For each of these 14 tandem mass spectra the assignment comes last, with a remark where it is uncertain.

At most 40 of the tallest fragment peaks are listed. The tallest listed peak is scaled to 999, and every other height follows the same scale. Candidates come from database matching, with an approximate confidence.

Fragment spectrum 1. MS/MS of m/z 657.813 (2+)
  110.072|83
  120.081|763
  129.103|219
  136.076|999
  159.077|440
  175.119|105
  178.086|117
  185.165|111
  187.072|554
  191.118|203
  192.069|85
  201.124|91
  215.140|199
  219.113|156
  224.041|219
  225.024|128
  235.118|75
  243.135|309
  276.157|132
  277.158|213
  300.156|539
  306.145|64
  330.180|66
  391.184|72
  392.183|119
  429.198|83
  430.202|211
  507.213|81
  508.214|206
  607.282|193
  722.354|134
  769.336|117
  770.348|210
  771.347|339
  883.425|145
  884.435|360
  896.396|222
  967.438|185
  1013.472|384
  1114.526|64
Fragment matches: [(175.119, "y1 +R"), (722.354, "y6"), (896.396, "y7 +C[+71.0371]"), (967.438, "y8 +A"), (201.124, "b2 +LS"), (330.180, "b3-H2O"), (120.081, "F immonium")]
Top hit: LSFAC[+71.0371]SMDTLR 90%
From protein: Probable N-acetyl-LL-diaminopimelate aminotransferase (dapX, P16524)

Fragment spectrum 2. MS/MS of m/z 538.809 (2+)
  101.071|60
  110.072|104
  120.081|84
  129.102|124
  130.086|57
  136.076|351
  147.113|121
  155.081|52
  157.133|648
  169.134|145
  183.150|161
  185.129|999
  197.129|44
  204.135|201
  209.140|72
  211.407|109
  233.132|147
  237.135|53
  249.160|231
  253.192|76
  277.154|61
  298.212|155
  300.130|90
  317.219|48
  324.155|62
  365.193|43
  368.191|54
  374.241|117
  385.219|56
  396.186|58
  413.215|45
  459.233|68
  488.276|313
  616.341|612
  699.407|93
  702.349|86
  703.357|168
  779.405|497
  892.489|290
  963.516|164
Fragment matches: [(147.113, "y1 +K"), (204.135, "y2 +G"), (317.219, "y3 +I"), (374.241, "y4 +G"), (616.341, "y7 +GAN"), (779.405, "y8 +Y"), (892.489, "y9 +L"), (185.129, "b2 +IA"), (298.212, "b3 +L"), (129.102, "y1-H2O"), (130.086, "y1-NH3"), (157.133, "a2"), (249.160, "internal LY-CO"), (277.154, "internal LY"), (300.130, "internal GANG"), (136.076, "Y immonium")]
Top hit: IALYGANGIGK 99%
Formula: C49H81N13O14; Share of listed intensity explained: 67%; From protein: Uncharacterized ABC transporter ATP-binding protein YfmM (yfmM, O34512); Residues whose order the peaks leave open: I1-A2, G5-N7

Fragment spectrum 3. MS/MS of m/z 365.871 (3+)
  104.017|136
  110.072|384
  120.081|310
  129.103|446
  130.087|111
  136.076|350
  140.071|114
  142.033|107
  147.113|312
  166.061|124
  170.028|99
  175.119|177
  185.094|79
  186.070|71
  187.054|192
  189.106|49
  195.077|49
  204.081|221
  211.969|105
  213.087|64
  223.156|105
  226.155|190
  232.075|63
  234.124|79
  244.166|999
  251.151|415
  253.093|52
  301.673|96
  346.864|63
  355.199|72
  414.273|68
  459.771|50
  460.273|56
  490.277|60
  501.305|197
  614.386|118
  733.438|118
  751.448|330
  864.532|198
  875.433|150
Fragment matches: [(147.113, "y1 +K"), (244.166, "y2 +P"), (501.305, "y4 +KE"), (614.386, "y5 +L"), (751.448, "y6 +H"), (864.532, "y7 +L"), (346.864, "y8³⁺ +C[+71.0371]"), (232.075, "b2 +GC[+71.0371]"), (129.103, "y1-H2O"), (130.087, "y1-NH3"), (226.155, "y2-H2O"), (355.199, "y3-H2O"), (733.438, "y6-H2O"), (204.081, "a2"), (223.156, "internal LH-CO"), (251.151, "internal LH"), (110.072, "H immonium")]
Top hit: GC[+71.0371]LHLKEPK 90%
From protein: Small ribosomal subunit biogenesis GTPase RsgA (rsgA, O34530)

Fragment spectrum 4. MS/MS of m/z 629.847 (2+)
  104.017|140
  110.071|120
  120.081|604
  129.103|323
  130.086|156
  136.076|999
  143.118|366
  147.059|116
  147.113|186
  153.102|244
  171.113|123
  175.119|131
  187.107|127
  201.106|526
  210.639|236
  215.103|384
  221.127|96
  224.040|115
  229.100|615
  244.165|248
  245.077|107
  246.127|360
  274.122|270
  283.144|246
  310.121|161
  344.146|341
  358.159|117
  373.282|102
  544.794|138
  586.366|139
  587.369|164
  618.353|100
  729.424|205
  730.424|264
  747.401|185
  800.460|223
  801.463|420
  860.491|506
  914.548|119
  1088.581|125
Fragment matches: [(147.113, "y1 +K"), (244.165, "y2 +P"), (747.401, "y6"), (860.491, "y7 +I"), (1088.581, "y9 +PM"), (544.794, "y9²⁺"), (171.113, "b2 +AV"), (129.103, "y1-H2O"), (130.086, "y1-NH3"), (153.102, "b2-H2O"), (143.118, "a2"), (120.081, "F immonium")]
Top hit: AVPMIEVFQPK 99%
Formula: C59H95N13O15S; Share of listed intensity explained: 32%; From protein: 1-deoxy-D-xylulose 5-phosphate reductoisomerase (dxr, O31753); Residues whose order the peaks leave open: A1-V2, P3-M4, E6-Q9

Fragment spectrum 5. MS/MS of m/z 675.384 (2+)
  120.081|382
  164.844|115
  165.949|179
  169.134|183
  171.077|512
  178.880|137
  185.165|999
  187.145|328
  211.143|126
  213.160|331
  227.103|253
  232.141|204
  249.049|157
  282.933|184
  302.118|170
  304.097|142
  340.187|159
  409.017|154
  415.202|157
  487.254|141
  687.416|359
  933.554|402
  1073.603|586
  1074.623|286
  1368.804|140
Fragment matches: [(687.416, "y6"), (933.554, "y8 +FV"), (213.160, "b2 +VI"), (1073.603, "y10-CH4SO"), (185.165, "a2"), (120.081, "F immonium")]
Top hit: VIGM[Oxidation]FVNTLALR 85%
Formula: C61H104N16O16S; Share of listed intensity explained: 45%; Residues whose order the peaks leave open: V1-I2, G3-M4, F5-V6, N7-R12

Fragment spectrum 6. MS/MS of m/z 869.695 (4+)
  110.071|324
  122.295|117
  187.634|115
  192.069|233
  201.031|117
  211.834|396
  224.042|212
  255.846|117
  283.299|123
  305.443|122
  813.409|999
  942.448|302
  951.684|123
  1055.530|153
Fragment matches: [(813.409, "y7"), (942.448, "y8 +E"), (1055.530, "y9 +I"), (110.071, "H immonium")]
Top hit: TTIESHLTTTSDRITVLHADEVIEPTDEPVR 60%

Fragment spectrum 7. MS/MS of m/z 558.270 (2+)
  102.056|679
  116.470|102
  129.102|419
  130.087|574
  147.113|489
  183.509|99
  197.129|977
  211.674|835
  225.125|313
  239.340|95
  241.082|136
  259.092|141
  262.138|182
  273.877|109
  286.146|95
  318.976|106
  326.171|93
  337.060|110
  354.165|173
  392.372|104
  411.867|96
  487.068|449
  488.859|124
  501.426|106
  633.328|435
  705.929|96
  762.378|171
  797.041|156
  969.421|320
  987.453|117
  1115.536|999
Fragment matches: [(147.113, "y1 +K"), (262.138, "y2 +D"), (633.328, "y5 +QRS"), (762.378, "y6 +E"), (225.125, "b2 +[Gln->pyro-Glu]-QL"), (354.165, "b3 +E"), (969.421, "b8"), (129.102, "y1-H2O"), (130.087, "y1-NH3"), (197.129, "a2"), (326.171, "a3"), (1115.536, "precursor"), (241.082, "internal EE-H2O"), (259.092, "internal EE"), (102.056, "E immonium")]
Top hit: [Gln->pyro-Glu]-QLEEQRSDK 99%
Formula: C45H74N14O19; Share of listed intensity explained: 69%; From protein: Translation initiation factor IF-2 (infB, P17889); Residues whose order the peaks leave open: Q1-L2, Q5-S7

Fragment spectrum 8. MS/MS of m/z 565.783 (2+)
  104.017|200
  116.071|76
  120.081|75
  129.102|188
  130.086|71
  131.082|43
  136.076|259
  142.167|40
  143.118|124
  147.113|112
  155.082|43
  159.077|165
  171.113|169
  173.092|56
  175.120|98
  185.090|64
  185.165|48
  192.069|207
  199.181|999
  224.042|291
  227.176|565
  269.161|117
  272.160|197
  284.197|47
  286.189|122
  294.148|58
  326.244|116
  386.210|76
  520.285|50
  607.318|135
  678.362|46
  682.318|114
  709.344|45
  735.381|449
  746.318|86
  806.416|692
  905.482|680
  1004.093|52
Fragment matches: [(147.113, "y1 +K"), (294.148, "y2 +M[Oxidation]"), (746.318, "y6"), (159.077, "b2 +TG"), (272.160, "b3 +L"), (129.102, "y1-H2O"), (130.086, "y1-NH3"), (682.318, "y6-CH4SO"), (131.082, "a2"), (136.076, "Y immonium")]
Top hit: TGLIGTMYM[Oxidation]K 80%; alternatively TGLIGTM[Oxidation]YMK 10%
These differ only in where the modification sits.
From protein: UDP-N-acetylmuramoyl-L-alanyl-D-glutamate--2,6-diaminopimelate ligase (murE, Q03523)

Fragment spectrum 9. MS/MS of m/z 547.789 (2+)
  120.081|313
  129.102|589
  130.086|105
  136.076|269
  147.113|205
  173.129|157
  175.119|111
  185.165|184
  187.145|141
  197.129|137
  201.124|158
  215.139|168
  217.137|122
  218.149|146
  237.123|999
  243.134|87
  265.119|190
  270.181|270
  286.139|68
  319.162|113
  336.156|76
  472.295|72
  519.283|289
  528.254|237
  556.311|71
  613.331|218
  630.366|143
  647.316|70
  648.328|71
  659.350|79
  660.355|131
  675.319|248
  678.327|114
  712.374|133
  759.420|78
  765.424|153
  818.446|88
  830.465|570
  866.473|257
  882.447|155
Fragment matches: [(147.113, "y1 +K"), (319.162, "y3 +GD"), (660.355, "y6 +DII"), (759.420, "y7 +V"), (830.465, "y8 +A"), (265.119, "b2 +TY"), (336.156, "b3 +A"), (129.102, "y1-H2O"), (130.086, "y1-NH3"), (237.123, "a2"), (286.139, "internal AVD"), (136.076, "Y immonium")]
Top hit: TYAVDIIGDK 99%
Formula: C49H79N11O17; Share of listed intensity explained: 44%; Residues whose order the peaks leave open: T1-Y2, D5-I7, G8-D9

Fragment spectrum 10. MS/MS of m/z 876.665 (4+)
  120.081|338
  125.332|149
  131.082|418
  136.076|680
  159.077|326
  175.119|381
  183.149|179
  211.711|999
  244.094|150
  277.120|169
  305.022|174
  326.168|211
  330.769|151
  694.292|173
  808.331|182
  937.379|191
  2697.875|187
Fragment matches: [(175.119, "y1 +R"), (694.292, "y6"), (808.331, "y7 +N"), (937.379, "y8 +E"), (159.077, "b2 +SA"), (131.082, "a2"), (244.094, "internal EN"), (277.120, "internal FE"), (120.081, "F immonium"), (136.076, "Y immonium")]
Top hit: SALDGNLLNHLVAFENYPLDQELENGSMEDR 60%

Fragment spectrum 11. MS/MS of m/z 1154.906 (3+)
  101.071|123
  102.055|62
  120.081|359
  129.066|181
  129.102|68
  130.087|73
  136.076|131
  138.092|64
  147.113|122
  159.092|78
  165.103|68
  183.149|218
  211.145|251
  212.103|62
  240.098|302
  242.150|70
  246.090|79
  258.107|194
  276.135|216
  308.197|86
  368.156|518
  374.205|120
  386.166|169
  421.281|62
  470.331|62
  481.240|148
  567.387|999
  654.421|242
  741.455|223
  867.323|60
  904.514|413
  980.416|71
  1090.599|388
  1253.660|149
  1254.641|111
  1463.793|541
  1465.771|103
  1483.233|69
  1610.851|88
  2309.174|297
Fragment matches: [(147.113, "y1 +K"), (470.331, "y4 +PLL"), (567.387, "y5 +P"), (654.421, "y6 +S"), (741.455, "y7 +S"), (904.514, "y8 +Y"), (1090.599, "y9 +W"), (1253.660, "y10 +Y"), (1463.793, "y12 +PL"), (1610.851, "y13 +F"), (258.107, "b2 +EQ"), (386.166, "b3 +Q"), (129.102, "y1-H2O"), (130.087, "y1-NH3"), (240.098, "b2-H2O"), (368.156, "b3-H2O"), (481.240, "b4-H2O"), (102.055, "a1"), (183.149, "internal PL-CO"), (211.145, "internal PL"), (242.150, "internal QL"), (276.135, "internal FQ"), (308.197, "internal PPL"), (374.205, "internal PLY"), (421.281, "internal PPLL"), (101.071, "Q immonium"), (120.081, "F immonium"), (136.076, "Y immonium"), (159.092, "W immonium")]
Top hit: EQQLC[+71.0371]EEYDRIVFQFPLYWYSSPPLLK 90%
From protein: General stress protein 14 (ywrO, P80871)

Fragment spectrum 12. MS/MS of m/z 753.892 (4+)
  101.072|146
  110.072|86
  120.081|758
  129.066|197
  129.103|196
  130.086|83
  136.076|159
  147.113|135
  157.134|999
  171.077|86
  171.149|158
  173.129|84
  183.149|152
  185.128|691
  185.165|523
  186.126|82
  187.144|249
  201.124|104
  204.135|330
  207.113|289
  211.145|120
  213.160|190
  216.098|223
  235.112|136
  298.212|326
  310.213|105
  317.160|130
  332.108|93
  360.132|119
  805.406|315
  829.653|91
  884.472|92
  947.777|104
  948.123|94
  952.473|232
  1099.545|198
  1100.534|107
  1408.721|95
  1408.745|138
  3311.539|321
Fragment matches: [(147.113, "y1 +K"), (805.406, "y7"), (952.473, "y8 +F"), (1099.545, "y9 +F"), (1408.745, "y12 +PIV"), (129.066, "b2 +AG"), (216.098, "b3 +S"), (129.103, "y1-H2O"), (130.086, "y1-NH3"), (101.072, "a2"), (310.213, "internal PIV"), (110.072, "H immonium"), (120.081, "F immonium"), (136.076, "Y immonium")]
Top hit: AGSFSLSYGAHVGIGSLPIVFFGSEEQKK 90%
Formula: C139H210N34O41; Share of listed intensity explained: 34%; From protein: Probable acyl-CoA dehydrogenase (fadE, O32176); Residues whose order the peaks leave open: A1-G2, F4-L17, P18-V20, G23-K28

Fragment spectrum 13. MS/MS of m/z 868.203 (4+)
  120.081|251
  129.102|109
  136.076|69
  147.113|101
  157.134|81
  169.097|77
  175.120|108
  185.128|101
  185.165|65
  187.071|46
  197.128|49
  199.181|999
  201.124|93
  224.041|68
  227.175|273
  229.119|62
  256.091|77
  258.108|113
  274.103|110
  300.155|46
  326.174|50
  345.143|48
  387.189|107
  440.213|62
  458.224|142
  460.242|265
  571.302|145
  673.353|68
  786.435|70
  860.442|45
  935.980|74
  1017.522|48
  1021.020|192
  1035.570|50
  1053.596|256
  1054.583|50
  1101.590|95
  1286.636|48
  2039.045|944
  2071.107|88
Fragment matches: [(147.113, "y1 +K"), (460.242, "y4 +PSE"), (673.353, "y6 +NV"), (786.435, "y7 +L"), (1053.596, "y10 +PAV"), (1035.570, "y19²⁺"), (227.175, "b2 +LI"), (129.102, "y1-H2O"), (199.181, "a2"), (169.097, "internal PA"), (187.071, "internal GE"), (197.128, "internal VP"), (201.124, "internal IS"), (229.119, "internal ID"), (256.091, "internal SGE-H2O"), (258.108, "internal EQ"), (274.103, "internal SGE"), (326.174, "internal PLD"), (387.189, "internal ISGE"), (120.081, "F immonium")]
Top hit: LISGEQETFFFTPHTIDKPLDPAVLNVPSEK 60%

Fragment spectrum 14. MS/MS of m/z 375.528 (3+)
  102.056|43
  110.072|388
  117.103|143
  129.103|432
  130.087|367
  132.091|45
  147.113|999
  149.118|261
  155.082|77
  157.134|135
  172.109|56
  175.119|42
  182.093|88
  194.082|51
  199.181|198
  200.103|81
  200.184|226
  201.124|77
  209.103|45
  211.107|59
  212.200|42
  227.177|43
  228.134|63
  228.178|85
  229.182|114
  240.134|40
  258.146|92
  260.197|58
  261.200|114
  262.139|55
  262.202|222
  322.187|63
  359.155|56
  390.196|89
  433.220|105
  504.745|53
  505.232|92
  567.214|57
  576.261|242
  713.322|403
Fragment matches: [(147.113, "y1 +K"), (390.196, "y3 +NE"), (576.261, "y5 +AD"), (713.322, "y6 +H"), (228.134, "b2 +VQ"), (129.103, "y1-H2O"), (130.087, "y1-NH3"), (258.146, "y2-H2O"), (504.745, "y9-NH3²⁺"), (211.107, "b2-NH3"), (172.109, "internal QA-CO"), (200.103, "internal QA"), (209.103, "internal HA"), (322.187, "internal AIH"), (102.056, "E immonium"), (110.072, "H immonium")]
Top hit: VQAIHADNEK 99%
Formula: C47H77N15O17; Share of listed intensity explained: 59%; From protein: Putative ATP-binding protein YdiF (ydiF, O05519); Residues whose order the peaks leave open: V1-Q2, A3-I4, A6-D7, N8-E9

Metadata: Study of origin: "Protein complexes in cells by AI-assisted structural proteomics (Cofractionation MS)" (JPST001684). The sample was taken from Bacillus subtilis subsp. subtilis str. 168. The digest was prepared with trypsin. Tandem mass spectra were obtained on Q Exactive.